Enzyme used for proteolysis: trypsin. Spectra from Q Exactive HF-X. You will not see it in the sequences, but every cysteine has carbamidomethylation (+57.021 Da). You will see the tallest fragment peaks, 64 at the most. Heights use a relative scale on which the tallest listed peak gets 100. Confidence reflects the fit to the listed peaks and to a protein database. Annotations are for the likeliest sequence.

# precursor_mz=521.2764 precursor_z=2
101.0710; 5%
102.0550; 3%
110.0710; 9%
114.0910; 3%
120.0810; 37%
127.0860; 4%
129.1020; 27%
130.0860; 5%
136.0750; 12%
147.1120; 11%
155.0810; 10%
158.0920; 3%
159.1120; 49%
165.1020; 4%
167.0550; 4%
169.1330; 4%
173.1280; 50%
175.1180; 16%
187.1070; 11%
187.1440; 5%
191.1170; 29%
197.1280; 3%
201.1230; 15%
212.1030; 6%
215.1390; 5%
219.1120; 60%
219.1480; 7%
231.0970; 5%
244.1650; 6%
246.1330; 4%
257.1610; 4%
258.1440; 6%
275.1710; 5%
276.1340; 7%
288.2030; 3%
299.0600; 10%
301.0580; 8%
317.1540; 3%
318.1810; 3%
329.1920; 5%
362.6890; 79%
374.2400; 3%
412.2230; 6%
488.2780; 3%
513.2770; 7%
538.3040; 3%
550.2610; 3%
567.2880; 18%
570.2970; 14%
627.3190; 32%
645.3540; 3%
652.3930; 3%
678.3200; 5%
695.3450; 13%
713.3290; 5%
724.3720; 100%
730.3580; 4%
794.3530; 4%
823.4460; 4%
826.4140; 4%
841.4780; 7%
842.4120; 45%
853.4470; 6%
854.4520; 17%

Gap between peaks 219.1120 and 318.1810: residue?
The two peaks differ by 99.0690; this matches valine (V), residue mass 99.0684.

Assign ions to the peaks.
y1 +R 175.12
y3 +PG 329.19
y5 +PS 513.28
y6 +G 570.30
y7 +G 627.32
y8 +P 724.37
y8++ 362.69
y9 +V 823.45
y9++ 412.22
b2 +AF 219.11
b3 +V 318.18
y1-NH3 158.09
b8-H2O 695.35
a2 191.12
internal-PG-CO 127.09
internal-PG 155.08
internal-VP-CO 169.13
internal-VP 197.13
internal-PGG 212.10
F immonium 120.08

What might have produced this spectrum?
AFVPGGPSPGR
Estimated confidence: 99%
Runners-up: none found

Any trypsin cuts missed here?
There are none.

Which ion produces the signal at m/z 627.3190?
The ion observed at m/z 627.3190 is y7. It represents the last 7 residues (GGPSPGR), charge 1+.

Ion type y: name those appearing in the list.
y1, y3, y5, y6, y7, y8 and y9.

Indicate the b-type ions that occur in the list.
b2 and b3.